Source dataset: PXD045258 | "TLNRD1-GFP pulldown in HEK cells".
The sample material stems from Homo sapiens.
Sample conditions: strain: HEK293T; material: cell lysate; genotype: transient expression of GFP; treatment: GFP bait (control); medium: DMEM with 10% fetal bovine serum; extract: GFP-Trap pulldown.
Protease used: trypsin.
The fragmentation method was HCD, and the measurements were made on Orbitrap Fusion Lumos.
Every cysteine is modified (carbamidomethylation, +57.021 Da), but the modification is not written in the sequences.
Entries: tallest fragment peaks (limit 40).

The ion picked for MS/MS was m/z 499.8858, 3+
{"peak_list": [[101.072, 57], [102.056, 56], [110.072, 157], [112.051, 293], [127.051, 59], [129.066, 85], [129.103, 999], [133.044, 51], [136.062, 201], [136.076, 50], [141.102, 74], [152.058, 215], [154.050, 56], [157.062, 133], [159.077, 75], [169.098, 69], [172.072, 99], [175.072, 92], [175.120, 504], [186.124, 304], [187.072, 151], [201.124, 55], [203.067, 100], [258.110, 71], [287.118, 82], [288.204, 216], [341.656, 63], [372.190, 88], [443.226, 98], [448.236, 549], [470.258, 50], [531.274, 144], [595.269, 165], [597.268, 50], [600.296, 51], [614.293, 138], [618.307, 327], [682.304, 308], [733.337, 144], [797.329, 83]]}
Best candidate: GKGEAGNSDSM[Oxidation]CLR
ID confidence: very strong
Also possible: n/a
PTMs: oxidation on M11
Explained intensity: 62%
Bonds covered: 10 of 13
From protein: Proliferation marker protein Ki-67 (MKI67, P46013)
Position in protein: 3188-3201
Organism: Homo sapiens
Observed mass: 1496.636 Da
Stretches of unproven order: G1-K2, G3-E4, G6-N7
Annotation:
- y1, 175.120
- y2, 288.204
- y3, 448.236
- y4, 595.269
- y5, 682.304
- y5^2+, 341.656
- y6, 797.329
- b2, 186.124
- b4, 372.190
- b5, 443.226
- b7, 614.293
- y4-CH4SO, 531.274
- y5-CH4SO, 618.307
- y6-CH4SO, 733.337
- b2-NH3, 169.098
- b7-NH3, 597.268
- internal AG-CO, 101.072
- internal AG, 129.066
- internal GE-CO, 159.077
- internal GN, 172.072
- internal SD-CO, 175.072
- internal GE, 187.072
- internal SD, 203.067
- internal GEA, 258.110
- E immonium, 102.056
- C(cam) immonium, 133.044